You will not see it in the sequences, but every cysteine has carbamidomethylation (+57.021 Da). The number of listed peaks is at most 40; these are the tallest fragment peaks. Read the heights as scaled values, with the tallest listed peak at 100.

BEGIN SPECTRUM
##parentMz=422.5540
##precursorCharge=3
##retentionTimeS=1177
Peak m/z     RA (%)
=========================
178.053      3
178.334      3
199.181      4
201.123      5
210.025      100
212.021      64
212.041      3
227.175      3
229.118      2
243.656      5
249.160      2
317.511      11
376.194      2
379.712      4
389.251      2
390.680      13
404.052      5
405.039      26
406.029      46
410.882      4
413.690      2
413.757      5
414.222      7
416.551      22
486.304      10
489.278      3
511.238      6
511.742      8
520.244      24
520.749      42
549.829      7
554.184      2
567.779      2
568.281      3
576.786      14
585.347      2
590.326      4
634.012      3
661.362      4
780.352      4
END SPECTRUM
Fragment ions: 389.251 = y3, 486.304 = y4, 243.656 = y4^2+, 520.244 = y9^2+, 576.786 = y10^2+, 227.175 = b2, 780.352 = b7, 390.680 = b7^2+, 511.238 = y9-H2O^2+, 567.779 = y10-H2O^2+, 199.181 = a2, 416.551 = precursor-H2O^3+, 568.281 = y10-H2O^2+ iso1
Sequences that fit:
1. ILDHADDPTLR	fairly confident
Chemical formula: C54H88N16O19; Calculated mass: 1264.6412 Da; Explained intensity: 23%; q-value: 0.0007; Source protein: Type I restriction enzyme SauMu50ORF195P endonuclease subunit (hsdR, Q99X26); Protein positions: 816-826; Taxon: Staphylococcus aureus; Precursor neutral mass: 1264.640 Da; Stretches of unproven order: D3-D7, T9-R11

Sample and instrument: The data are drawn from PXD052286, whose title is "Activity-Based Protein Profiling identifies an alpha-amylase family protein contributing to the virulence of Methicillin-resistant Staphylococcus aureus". The specimen is from Staphylococcus aureus. The sample: strain: USA300 JE2; material: cells; medium: tryptic soy agar with 100 mM MgCl2; time: 24 h growth; extract: streptavidin enrichment of probe-labelled proteins. Proteins were cut into peptides with trypsin. Instrument = LTQ Orbitrap; fragmentation = CID.